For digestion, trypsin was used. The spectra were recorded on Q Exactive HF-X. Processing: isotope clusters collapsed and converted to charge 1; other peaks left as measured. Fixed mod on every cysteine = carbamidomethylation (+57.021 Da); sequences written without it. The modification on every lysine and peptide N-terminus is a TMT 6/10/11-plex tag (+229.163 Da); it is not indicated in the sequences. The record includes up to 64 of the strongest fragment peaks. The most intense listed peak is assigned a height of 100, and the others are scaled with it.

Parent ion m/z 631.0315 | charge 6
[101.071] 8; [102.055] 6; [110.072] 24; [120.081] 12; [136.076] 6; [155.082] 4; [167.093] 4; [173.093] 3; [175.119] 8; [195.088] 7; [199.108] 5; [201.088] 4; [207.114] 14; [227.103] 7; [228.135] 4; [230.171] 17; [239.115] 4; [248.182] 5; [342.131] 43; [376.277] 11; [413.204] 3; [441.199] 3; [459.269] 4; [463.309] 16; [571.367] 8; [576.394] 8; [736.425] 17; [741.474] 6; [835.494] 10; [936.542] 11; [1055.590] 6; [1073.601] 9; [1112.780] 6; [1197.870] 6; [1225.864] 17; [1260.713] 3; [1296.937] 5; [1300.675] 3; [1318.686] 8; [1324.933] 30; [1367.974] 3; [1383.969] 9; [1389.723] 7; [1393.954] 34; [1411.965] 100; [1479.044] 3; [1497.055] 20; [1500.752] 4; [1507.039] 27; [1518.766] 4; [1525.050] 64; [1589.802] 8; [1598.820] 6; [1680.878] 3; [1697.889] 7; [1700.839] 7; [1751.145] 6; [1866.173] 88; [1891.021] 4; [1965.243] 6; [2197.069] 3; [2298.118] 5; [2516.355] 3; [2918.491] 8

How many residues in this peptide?
27 residues long.

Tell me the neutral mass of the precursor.
3780.145 Da, calculated as (m/z − 1.00728) × 6.

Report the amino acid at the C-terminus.
K, lysine.

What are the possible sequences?
KKPALVSIPEDVVQAEAGGMHTVCLSK
Est. probability: 0.99

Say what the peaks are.
376.277 (y1), 463.309 (y2), 576.394 (y3), 736.425 (y4), 835.494 (y5), 936.542 (y6), 1073.601 (y7), 1318.686 (y10), 1389.723 (y11), 1518.766 (y12), 1589.802 (y13), 1112.780 (b4), 1225.864 (b5), 1324.933 (b6), 1411.965 (b7), 1525.050 (b8), 1751.145 (b10), 1866.173 (b11), 1965.243 (b12), 1055.590 (y7-H2O), 1300.675 (y10-H2O), 1500.752 (y12-H2O), 1700.839 (y14-NH3), 1393.954 (b7-H2O), 1507.039 (b8-H2O), 1197.870 (a5), 1296.937 (a6), 1383.969 (a7), 1497.055 (a8), 173.093 (int(AE-CO)), 199.108 (int(PE-CO)), 201.088 (int(AE)), 227.103 (int(PE)), 228.135 (int(VQ)), 239.115 (int(HT)), 342.131 (int(PED)), 441.199 (int(PEDV)), 101.071 (immonium Q), 102.055 (immonium E), 110.072 (immonium H), 230.171 (cleaved tag)

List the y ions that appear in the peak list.
y1, y2, y3, y4, y5, y6, y7, y10, y11, y12 and y13.

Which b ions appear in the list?
b4, b5, b6, b7, b8, b10, b11 and b12.

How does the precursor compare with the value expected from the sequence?
Error in ppm: 0.0 (calculated m/z 631.0315).